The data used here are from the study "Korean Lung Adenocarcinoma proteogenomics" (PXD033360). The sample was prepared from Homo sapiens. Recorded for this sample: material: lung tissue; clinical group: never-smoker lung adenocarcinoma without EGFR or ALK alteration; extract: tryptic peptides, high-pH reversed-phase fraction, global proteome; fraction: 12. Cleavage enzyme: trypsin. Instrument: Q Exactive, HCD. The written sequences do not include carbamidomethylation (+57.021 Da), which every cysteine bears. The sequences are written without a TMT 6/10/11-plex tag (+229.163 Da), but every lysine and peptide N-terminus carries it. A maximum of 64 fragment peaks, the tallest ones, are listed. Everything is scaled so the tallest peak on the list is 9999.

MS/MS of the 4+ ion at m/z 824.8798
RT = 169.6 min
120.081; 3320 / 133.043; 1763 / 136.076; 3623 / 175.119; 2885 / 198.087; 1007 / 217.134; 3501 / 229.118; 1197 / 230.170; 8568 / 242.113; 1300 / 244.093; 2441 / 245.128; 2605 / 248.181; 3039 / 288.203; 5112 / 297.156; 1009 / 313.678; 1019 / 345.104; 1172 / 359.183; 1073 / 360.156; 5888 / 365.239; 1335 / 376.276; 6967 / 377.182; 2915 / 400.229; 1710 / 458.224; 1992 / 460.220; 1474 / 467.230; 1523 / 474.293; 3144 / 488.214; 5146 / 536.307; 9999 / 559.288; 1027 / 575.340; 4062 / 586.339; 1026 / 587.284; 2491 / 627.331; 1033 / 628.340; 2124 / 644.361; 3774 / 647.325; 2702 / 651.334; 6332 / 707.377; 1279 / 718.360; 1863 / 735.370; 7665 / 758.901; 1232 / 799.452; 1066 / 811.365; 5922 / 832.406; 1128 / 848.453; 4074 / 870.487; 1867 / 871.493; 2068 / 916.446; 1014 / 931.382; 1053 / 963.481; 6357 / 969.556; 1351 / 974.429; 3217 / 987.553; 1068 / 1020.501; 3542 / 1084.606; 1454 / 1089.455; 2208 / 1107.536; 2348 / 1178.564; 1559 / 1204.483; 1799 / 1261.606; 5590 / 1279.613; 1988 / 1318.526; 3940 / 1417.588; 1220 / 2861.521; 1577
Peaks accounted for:
- y1 +K, 376.276
- y2 +C, 536.307
- y3 +D, 651.334
- y4 +C, 811.365
- y5 +Y, 974.429
- y6 +D, 1089.455
- y7 +D, 1204.483
- y8 +N, 1318.526
- y9 +V, 1417.588
- b2 +PF, 474.293
- b3 +T, 575.340
- b4 +C, 735.370
- b5 +L, 848.453
- b6 +D, 963.481
- b7 +G, 1020.501
- b8 +S, 1107.536
- b9 +A, 1178.564
- b10 +T, 1279.613
- b10-18, 1261.606
- a4, 707.377
- internal-PF-28, 217.134
- internal-LD, 229.118
- internal-DQ, 244.093
- internal-PF, 245.128
- internal-NDD, 345.104
- internal-PFD, 360.156
- internal-PFDQ, 488.214
- internal-PFDQV, 587.284
- immonium F, 120.081
- immonium C(cam), 133.043
- immonium Y, 136.076
- cleaved tag, 230.170
Assignment: PFTCLDGSATIPFDQVNDDYCDCK
P(correct): 99%
Other candidates: none close
Chemical formula: C136[13C]8H216N32[15N]2O48S3
Calculated mass: 3295.4877 Da
Mass error: +0.7 ppm
Explained intensity: 69%
Bond coverage: 18 of 23
Protein's organism: Homo sapiens
Residues whose order the peaks leave open: P1-F2, I11-Q15